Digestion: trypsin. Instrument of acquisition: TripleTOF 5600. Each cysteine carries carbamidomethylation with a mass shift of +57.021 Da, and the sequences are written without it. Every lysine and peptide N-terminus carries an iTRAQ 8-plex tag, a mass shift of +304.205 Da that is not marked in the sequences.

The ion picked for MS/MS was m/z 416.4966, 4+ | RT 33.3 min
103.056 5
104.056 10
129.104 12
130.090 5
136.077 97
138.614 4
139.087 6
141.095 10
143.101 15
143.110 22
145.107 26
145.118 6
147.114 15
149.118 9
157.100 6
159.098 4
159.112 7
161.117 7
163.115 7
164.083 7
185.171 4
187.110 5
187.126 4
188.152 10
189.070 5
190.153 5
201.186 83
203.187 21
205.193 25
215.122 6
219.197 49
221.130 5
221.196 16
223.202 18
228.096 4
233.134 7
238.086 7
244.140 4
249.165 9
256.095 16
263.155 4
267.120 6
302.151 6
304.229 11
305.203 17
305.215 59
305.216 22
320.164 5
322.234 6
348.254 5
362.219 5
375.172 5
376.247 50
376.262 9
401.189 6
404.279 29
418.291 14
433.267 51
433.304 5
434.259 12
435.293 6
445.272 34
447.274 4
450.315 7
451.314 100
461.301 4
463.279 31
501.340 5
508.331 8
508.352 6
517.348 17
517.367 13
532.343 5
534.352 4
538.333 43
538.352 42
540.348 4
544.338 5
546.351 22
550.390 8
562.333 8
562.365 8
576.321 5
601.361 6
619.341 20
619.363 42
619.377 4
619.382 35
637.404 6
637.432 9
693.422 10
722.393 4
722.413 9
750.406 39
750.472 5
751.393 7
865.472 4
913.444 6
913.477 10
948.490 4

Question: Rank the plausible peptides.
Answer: ASVGMYLVSK (99%)

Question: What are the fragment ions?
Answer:
136.08,imm(Y)
348.25,a1
376.25,b1
433.30,y1-H2O
445.27,b2-H2O
451.31,y1
463.28,b2
534.35,a3
538.35,y2
544.34,b3-H2O
601.36,b4-H2O
619.36,b4
722.41,a5
750.41,b5
913.48,b6

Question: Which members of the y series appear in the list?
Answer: y1 and y2.